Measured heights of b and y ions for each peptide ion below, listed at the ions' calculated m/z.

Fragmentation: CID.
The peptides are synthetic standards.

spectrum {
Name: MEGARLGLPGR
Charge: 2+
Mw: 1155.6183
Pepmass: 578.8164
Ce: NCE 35
# Peak m/z,RelativeIntensity,Annotation
175.119,5.0,y1+
261.090,3.0,b2+
318.112,3.0,b3+
329.193,14.0,y3+
358.181,1.0,b7++
384.746,1.0,y7++
389.149,1.0,b4+
414.723,1.0,b8++
420.264,1.0,y8++
442.277,4.0,y4+
448.775,100.0,y9++
463.250,2.0,b9++
499.299,16.0,y5+
513.296,6.0,y10++
545.250,9.0,b5+
612.383,17.0,y6+
658.334,2.0,b6+
715.356,3.0,b7+
828.440,30.0,b8+
896.542,2.0,y9+
925.492,1.0,b9+
982.514,13.0,b10+
}

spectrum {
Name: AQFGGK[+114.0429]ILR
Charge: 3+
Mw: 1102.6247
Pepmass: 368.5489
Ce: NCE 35
# Peak m/z,RelativeIntensity,Annotation
175.119,4.0,y1+
200.103,23.0,b2+
201.147,2.0,y3++
288.203,12.0,y2+
322.216,5.0,y4++
347.171,5.0,b3+
350.727,9.0,y5++
352.180,7.0,b6++
379.238,15.0,y6++
401.287,16.0,y3+
408.722,2.0,b7++
452.772,100.0,y7++
461.214,1.0,b5+
516.801,3.0,y8++
}

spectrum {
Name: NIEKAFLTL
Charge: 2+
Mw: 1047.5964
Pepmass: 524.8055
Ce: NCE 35
# Peak m/z,RelativeIntensity,Annotation
228.134,25.0,b2+
233.150,27.0,y2+
346.234,7.0,y3+
357.177,5.0,b3+
408.734,4.0,b7++
411.242,3.0,y7++
459.258,62.0,b8++
467.784,9.0,y8++
485.272,3.0,b4+
493.302,19.0,y4+
556.309,8.0,b5+
564.339,4.0,y5+
692.434,11.0,y6+
703.377,10.0,b6+
816.461,35.0,b7+
821.477,100.0,y7+
917.509,18.0,b8+
934.561,4.0,y8+
}

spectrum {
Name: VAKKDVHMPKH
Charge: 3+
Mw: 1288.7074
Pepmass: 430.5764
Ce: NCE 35
# Peak m/z,RelativeIntensity,Annotation
142.589,2.0,y2++
156.077,32.0,y1+
171.113,2.0,b2+
256.636,1.0,y4++
284.172,2.0,y2+
299.208,2.0,b3+
325.166,5.0,y5++
374.700,67.0,y6++
381.224,10.0,y3+
389.732,15.0,b7++
455.252,19.0,b8++
496.261,14.0,y8++
503.779,5.0,b9++
512.265,11.0,y4+
542.330,32.0,b5+
560.308,24.0,y9++
567.826,100.0,b10++
595.827,14.0,y10++
641.398,3.0,b6+
778.457,4.0,b7+
909.497,17.0,b8+
}

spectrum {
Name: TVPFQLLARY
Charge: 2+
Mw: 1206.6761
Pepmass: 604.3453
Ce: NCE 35
# Peak m/z,RelativeIntensity,Annotation
201.123,2.0,b2+
338.182,2.0,y2+
409.219,3.0,y3+
504.287,100.0,y8++
513.808,27.0,b9++
522.303,2.0,y4+
686.387,1.0,b6+
1007.567,14.0,y8+
1026.609,1.0,b9+
}

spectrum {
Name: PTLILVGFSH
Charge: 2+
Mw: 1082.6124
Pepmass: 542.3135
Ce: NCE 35
# Peak m/z,RelativeIntensity,Annotation
156.077,5.0,y1+
199.108,11.0,b2+
243.109,13.0,y2+
312.192,21.0,b3+
386.721,1.0,y7++
390.177,14.0,y3+
425.276,39.0,b4+
443.263,4.0,y8++
447.199,100.0,y4+
493.787,3.0,y9++
546.267,1.0,y5+
637.428,63.0,b6+
659.351,82.0,y6+
694.450,11.0,b7+
772.435,43.0,y7+
841.518,4.0,b8+
885.519,45.0,y8+
928.550,7.0,b9+
986.567,9.0,y9+
}

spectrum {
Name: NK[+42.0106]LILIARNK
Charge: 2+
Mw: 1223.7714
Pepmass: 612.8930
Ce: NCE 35
# Peak m/z,RelativeIntensity,Annotation
261.156,6.0,y2+
285.156,82.0,b2+
357.735,2.0,y6++
369.250,1.0,b6++
398.240,74.0,b3+
417.257,16.0,y3+
470.819,11.0,y8++
482.819,7.0,b8++
488.294,57.0,y4+
511.324,53.0,b4+
539.840,5.0,b9++
555.872,21.0,y9++
601.378,47.0,y5+
624.408,16.0,b5+
714.462,100.0,y6+
737.492,12.0,b6+
808.529,4.0,b7+
827.546,87.0,y7+
940.630,77.0,y8+
964.630,18.0,b8+
1078.673,9.0,b9+
}

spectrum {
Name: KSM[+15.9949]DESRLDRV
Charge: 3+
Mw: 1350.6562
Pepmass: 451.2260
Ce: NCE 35
# Peak m/z,RelativeIntensity,Annotation
274.187,11.0,y2+
363.170,1.0,b3+
373.219,100.0,y6++
389.214,12.0,y3+
425.690,9.0,b7++
437.741,37.0,y7++
478.197,9.0,b4+
482.232,4.0,b8++
495.254,5.0,y8++
502.298,4.0,y4+
539.745,12.0,b9++
568.772,18.0,y9++
607.239,12.0,b5+
612.288,70.0,y10++
617.796,13.0,b10++
}

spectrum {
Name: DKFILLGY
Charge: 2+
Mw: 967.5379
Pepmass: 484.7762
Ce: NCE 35
# Peak m/z,RelativeIntensity,Annotation
182.081,38.0,y1+
239.103,48.0,y2+
244.129,10.0,b2+
252.644,4.0,b4++
352.187,33.0,y3+
391.198,5.0,b3+
394.239,25.0,b7++
465.271,100.0,y4+
504.282,89.0,b4+
578.355,7.0,y5+
617.366,39.0,b5+
725.423,25.0,y6+
730.450,71.0,b6+
787.471,61.0,b7+
}

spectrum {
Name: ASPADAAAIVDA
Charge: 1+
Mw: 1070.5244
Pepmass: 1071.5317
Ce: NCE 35
# Peak m/z,RelativeIntensity,Annotation
327.166,1.0,b4+
442.193,2.0,b5+
513.230,3.0,b6+
584.267,13.0,b7+
630.346,2.0,y7+
655.305,25.0,b8+
768.389,86.0,b9+
867.457,100.0,b10+
913.463,15.0,y10+
982.484,34.0,b11+
}

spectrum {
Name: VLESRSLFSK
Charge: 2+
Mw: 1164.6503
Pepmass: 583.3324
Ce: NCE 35
# Peak m/z,RelativeIntensity,Annotation
213.160,19.0,b2+
234.145,35.4,y2+
342.202,6.3,b3+
369.219,1.3,y6++
381.213,31.6,y3+
412.735,57.0,y7++
429.234,7.6,b4+
466.764,3.8,b8++
477.256,53.2,y8++
494.297,7.6,y4+
510.280,5.1,b9++
533.798,93.7,y9++
672.367,7.6,b6+
737.430,7.6,y6+
785.452,46.8,b7+
824.462,44.3,y7+
932.520,100.0,b8+
953.505,73.4,y8+
1019.552,51.9,b9+
1066.589,6.3,y9+
}

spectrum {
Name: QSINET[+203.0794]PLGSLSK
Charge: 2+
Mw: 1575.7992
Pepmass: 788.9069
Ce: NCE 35
# Peak m/z,RelativeIntensity,Annotation
234.145,3.0,y2+
329.182,8.0,b3+
347.229,6.0,y3+
434.261,9.0,y4+
443.225,3.0,b4+
491.282,21.0,y5+
572.267,14.0,b5+
604.366,3.0,y6+
624.820,6.0,y10++
681.362,4.0,y11++
701.419,100.0,y7+
724.878,6.0,y12++
876.395,4.0,b6+
1005.546,17.0,y8+
1086.531,3.0,b8+
1134.589,5.0,y9+
1230.585,1.0,b10+
1248.632,15.0,y10+
1361.716,7.0,y11+
1430.701,1.0,b12+
}

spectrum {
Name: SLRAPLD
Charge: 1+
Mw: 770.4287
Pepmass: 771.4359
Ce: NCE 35
# Peak m/z,RelativeIntensity,Annotation
247.129,2.0,y2+
344.182,26.0,y3+
357.224,62.0,b3+
415.219,8.0,y4+
428.262,41.0,b4+
525.314,12.0,b5+
571.320,10.0,y5+
638.398,100.0,b6+
684.404,3.0,y6+
}